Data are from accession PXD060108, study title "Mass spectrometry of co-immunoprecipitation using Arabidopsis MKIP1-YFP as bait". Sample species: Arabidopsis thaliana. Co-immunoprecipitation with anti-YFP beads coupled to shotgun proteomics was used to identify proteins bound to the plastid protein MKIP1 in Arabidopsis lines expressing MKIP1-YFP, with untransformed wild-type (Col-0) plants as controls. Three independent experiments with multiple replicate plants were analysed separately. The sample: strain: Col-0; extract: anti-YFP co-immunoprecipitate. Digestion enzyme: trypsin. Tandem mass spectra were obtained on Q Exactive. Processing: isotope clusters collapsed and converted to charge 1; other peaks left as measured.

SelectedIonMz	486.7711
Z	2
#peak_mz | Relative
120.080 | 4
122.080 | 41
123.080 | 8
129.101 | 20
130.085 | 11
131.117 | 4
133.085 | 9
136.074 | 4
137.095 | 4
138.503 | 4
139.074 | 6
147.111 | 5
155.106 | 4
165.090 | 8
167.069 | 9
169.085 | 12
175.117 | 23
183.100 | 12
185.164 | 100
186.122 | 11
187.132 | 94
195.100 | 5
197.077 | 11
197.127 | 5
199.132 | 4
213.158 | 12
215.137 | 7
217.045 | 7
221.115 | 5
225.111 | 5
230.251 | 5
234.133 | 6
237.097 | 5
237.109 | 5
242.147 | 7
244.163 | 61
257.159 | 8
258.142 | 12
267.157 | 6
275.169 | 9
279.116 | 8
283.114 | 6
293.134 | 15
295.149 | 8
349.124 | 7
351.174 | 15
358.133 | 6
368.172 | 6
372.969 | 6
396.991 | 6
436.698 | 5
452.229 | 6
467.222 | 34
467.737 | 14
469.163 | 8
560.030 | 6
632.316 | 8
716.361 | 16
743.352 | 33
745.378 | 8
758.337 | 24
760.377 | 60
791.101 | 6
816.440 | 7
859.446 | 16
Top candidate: LVQDEIQK (confidence 0.98)
Mods: none; Calculated mass: 971.5288 Da; Matched intensity: 32%; Cleavages seen: 5 of 7; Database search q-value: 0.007; Neutral mass: 971.528 Da; Residues whose order the peaks leave open: D4-I6
Ion assignments: 129.101 y1-H2O, 130.085 y1-NH3, 147.111 y1, 185.164 a2, 213.158 b2, 257.159 y2-H2O, 258.142 y2-NH3, 275.169 y2, 632.316 y5, 743.352 y6-NH3, 760.377 y6, 859.446 y7